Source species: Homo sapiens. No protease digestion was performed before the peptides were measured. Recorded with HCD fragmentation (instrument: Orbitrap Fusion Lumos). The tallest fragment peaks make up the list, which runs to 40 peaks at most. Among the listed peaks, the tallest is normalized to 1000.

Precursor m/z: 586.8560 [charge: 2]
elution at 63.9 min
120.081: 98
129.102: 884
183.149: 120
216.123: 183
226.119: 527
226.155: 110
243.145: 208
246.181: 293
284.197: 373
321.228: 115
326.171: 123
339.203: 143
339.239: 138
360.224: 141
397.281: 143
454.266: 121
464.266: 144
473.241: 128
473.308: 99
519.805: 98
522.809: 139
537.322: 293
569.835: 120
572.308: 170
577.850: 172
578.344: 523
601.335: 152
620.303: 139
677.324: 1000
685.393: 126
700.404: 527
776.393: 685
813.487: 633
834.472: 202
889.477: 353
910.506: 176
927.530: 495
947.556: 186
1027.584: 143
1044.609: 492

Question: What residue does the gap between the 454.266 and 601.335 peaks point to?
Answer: The gap is 147.069, which matches phenylalanine (F), residue mass 147.068.

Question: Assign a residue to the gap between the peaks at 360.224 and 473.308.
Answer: It works out to 113.084, which fits leucine or isoleucine (L/I) (residue mass 113.084).

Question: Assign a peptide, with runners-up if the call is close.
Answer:
* KPIDFVLNKV | near certain

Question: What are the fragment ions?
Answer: [(120.081, "F immonium"), (226.155, "b(2)"), (243.145, "internal-NK"), (246.181, "y(2)"), (321.228, "b(3)-18"), (326.171, "internal-PID"), (339.239, "b(3)"), (360.224, "y(3)"), (454.266, "b(4)"), (464.266, "b(8)^2"), (473.241, "internal-PIDF"), (473.308, "y(4)"), (519.805, "b(9)-17^2"), (522.809, "y(9)^2"), (572.308, "internal-PIDFV"), (577.850, "precursor-18^2"), (578.344, "precursor-17^2"), (601.335, "b(5)"), (685.393, "internal-PIDFVL"), (700.404, "b(6)"), (813.487, "b(7)"), (834.472, "y(7)"), (910.506, "b(8)-17"), (927.530, "b(8)"), (947.556, "y(8)"), (1027.584, "y(9)-17"), (1044.609, "y(9)")]

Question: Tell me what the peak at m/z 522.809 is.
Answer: Ion y(9)^2 is the peak at m/z 522.809: the last 9 residues (PIDFVLNKV), charge 2+.

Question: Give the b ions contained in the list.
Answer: b2, b3, b4, b5, b6, b7 and b8.